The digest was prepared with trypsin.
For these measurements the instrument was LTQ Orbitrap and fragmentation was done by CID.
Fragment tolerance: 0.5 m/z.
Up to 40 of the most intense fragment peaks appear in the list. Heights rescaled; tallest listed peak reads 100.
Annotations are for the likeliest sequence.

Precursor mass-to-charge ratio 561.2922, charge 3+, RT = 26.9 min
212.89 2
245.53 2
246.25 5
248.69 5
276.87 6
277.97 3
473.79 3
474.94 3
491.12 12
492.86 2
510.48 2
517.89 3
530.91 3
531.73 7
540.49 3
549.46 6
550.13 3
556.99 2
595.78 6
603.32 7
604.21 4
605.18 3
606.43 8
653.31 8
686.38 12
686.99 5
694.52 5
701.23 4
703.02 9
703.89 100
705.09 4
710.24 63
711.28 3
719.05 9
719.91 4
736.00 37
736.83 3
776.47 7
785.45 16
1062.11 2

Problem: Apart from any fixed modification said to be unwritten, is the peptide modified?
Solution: No, none.

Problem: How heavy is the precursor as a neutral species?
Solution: From (m/z − 1.00728) × 3 we get 1680.855 Da.

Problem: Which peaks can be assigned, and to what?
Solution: 246.25 y2+, 603.32 y5+, 530.91 y9++, 653.31 y11++, 703.02 y12++, 540.49 b9++, 719.05 b12++, 710.24 b12-H2O++ or b12-NH3++

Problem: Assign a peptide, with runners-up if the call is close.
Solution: LYTDEDKTIEIDVK (99%)